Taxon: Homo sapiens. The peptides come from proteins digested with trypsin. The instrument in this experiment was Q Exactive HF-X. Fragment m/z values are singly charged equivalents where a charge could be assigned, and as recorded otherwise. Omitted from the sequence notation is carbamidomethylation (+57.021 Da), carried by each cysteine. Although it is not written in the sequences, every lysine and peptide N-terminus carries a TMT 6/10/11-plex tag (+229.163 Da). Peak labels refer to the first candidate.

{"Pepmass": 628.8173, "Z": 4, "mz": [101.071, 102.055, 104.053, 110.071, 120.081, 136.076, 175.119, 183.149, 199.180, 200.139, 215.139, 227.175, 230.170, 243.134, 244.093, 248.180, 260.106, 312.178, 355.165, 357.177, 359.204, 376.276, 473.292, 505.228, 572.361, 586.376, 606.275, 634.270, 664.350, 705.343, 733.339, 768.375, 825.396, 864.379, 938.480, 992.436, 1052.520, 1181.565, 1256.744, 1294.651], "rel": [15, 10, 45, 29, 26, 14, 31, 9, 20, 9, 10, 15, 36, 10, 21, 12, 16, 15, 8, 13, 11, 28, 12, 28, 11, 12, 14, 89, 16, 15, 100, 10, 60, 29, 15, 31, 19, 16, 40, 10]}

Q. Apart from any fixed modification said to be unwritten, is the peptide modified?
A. No, nothing to report.

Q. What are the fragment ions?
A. 175.12 = y1, 312.18 = y2, 768.38 = y6, 825.40 = y7, 938.48 = y8, 1052.52 = y9, 1181.57 = y10, 1294.65 = y11, 505.23 = b2, 634.27 = b3, 733.34 = b4, 864.38 = b5, 992.44 = b6, 606.28 = a3, 705.34 = a4, 199.18 = LL-28 internal, 215.14 = LE-28 internal, 227.18 = LL internal, 243.13 = LE internal, 244.09 = EN internal, 260.11 = MQ internal, 357.18 = LEN internal, 101.07 = Q immonium, 102.06 = E immonium, 104.05 = M immonium, 110.07 = H immonium, 230.17 = intact tag

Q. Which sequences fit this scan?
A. CDEVMQLLLENLGNENVHR [99%]